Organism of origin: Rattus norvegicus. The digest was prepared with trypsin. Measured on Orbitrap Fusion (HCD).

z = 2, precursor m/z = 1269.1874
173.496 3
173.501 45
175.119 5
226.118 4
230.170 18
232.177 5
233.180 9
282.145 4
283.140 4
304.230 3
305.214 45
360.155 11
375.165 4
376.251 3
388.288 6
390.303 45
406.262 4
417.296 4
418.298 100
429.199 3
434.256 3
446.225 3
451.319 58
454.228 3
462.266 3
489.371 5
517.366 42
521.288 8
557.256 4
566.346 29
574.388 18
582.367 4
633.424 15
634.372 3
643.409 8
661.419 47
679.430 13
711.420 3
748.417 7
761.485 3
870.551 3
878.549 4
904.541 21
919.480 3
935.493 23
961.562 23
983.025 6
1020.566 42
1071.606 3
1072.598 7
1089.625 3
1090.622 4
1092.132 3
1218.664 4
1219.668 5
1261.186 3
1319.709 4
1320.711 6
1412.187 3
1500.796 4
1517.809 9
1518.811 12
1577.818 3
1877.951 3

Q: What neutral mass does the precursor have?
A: 2536.360 Da, obtained as 2 × (m/z − 1.00728).

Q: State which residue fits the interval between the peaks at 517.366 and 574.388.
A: The spacing of 57.022 matches glycine (G), whose residue mass is 57.021.

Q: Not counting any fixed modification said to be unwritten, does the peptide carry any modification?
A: Yes, it carries a TMTpro tag on the N-terminus and a TMTpro tag on K18.

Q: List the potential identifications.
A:
1) [TMTpro]-IVGSPFDPTTEQGPQIDK[TMTpro]: secure

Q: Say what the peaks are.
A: 226.118 = PQ internal, 283.140 = QGP internal, 305.214 = whole tag, 360.155 = PFD internal, 390.303 = a1, 418.298 = b1, 429.199 = PTTE internal, 451.319 = y1, 454.228 = PQID internal, 489.371 = a2, 517.366 = b2, 557.256 = PTTEQ internal, 566.346 = y2, 574.388 = b3, 633.424 = a4, 643.409 = b4-H2O, 661.419 = b4, 679.430 = y3, 904.541 = y5, 961.562 = y6, 1020.566 = b7, 1071.606 = y7-H2O, 1072.598 = y7-NH3, 1089.625 = y7, 1090.622 = y7 isotope, 1218.664 = b9, 1219.668 = b9 isotope, 1319.709 = b10, 1320.711 = b10 isotope, 1500.796 = y11-NH3, 1517.809 = y11, 1518.811 = y11 isotope

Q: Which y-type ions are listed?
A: y1, y2, y3, y5, y6, y7 and y11.

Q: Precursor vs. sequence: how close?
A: -2.7 ppm, based on a calculated m/z of 1269.1908.

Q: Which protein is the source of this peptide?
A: Retinal dehydrogenase 2 (Aldh1a2, Q63639), residues 348 to 365.